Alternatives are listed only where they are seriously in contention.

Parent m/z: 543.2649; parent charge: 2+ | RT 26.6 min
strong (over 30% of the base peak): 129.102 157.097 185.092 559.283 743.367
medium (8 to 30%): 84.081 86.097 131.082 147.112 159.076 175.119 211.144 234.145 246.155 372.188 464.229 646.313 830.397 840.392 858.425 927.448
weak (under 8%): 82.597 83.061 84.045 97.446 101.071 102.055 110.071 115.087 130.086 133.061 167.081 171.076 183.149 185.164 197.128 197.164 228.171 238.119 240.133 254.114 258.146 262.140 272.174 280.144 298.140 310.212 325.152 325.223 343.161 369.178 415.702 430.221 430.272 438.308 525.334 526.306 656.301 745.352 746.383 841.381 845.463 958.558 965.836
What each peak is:
743.367 y7
185.092 SP internal
157.097 SP-CO internal
559.283 y5
372.188 y7²⁺
830.397 y8
927.448 y9
646.313 y6
175.119 y1
246.155 y2
464.229 y9²⁺
131.082 a2
159.076 b2
238.119 b3-H2O
415.702 y8²⁺
167.081 SP-H2O internal
84.045 Imm-E-H2O
325.152 b4-H2O
369.178 SPSP internal
102.055 Imm-E
343.161 b4
280.144 y5²⁺
Potential peptides:
  ASPSPSPSEAR	secure, 99%
Mods: none; Formula: C44H72N14O18; Theoretical neutral mass: 1084.5149 Da; Mass error: +0.3 ppm; Source protein: Proline-rich transmembrane protein 2 (Prrt2, E9PUL5); Position in protein: 97-107; Organism: Mus musculus; Neutral mass: 1084.515 Da

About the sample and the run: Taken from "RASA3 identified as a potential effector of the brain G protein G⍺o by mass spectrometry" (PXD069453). The sample was taken from Mus musculus. Recorded for this sample: material: whole brain lysate immunoprecipitate; treatment: anti-Gαo IP, GTPγS; dose: 100 µM nucleotide; extract: gel plug in-gel tryptic digest. The digest was prepared with trypsin. Setup: Q Exactive Plus, HCD.